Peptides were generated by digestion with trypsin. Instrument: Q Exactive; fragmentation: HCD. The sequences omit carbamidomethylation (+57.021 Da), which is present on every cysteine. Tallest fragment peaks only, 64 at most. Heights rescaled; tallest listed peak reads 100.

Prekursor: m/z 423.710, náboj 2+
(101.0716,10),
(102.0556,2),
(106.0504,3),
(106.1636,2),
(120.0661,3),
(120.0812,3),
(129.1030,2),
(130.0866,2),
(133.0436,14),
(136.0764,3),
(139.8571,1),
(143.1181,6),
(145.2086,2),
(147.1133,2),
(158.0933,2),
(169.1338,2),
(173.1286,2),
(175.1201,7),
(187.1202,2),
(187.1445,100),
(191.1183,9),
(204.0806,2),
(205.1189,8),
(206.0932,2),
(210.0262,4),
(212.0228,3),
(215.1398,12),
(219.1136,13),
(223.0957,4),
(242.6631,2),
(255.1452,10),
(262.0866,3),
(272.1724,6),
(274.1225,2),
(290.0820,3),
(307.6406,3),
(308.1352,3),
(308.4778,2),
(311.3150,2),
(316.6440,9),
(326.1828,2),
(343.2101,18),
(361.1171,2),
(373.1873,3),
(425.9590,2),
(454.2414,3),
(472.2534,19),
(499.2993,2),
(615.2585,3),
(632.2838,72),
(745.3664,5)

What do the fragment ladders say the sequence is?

For precursor m/z 423.710 and charge 2+: neutral mass 845.405 Da.

y-ion series, C-terminus onward, starting at 19.018 (water plus a proton):
y1 175.1201: +156.1023 = R
y2 272.1724: +97.0523 = P
y3 343.2101: +71.0377 = A
y4 472.2534: +129.0433 = E
y5 632.2838: +160.0304 = C(+57.02)
y6 745.3664: +113.0826 = L/I
Delta mass, final y ion to intact peptide (MH+): 101.05 = T

So the match is TLCEAPR, and its mass works out to 845.407 Da. The mass differences alone cannot distinguish L from I.

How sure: 99%
Interpreted peaks: {"Imm-E": 102.0556, "Imm-C(cam)": 133.0436, "y1-NH3": 158.0933, "y1": 175.1201, "a2": 187.1445, "b2": 215.1398, "y2-NH3": 255.1452, "internal CE-CO": 262.0866, "y2": 272.1724, "internal LC": 274.1225, "internal CE": 290.0820, "y5-H2O++": 307.6406, "y5-NH3++": 308.1352, "y5++": 316.6440, "y3-NH3": 326.1828, "y3": 343.2101, "internal CEA": 361.1171, "y6++": 373.1873, "y4-H2O": 454.2414, "y4": 472.2534, "y5-NH3": 615.2585, "y5": 632.2838, "y6": 745.3664}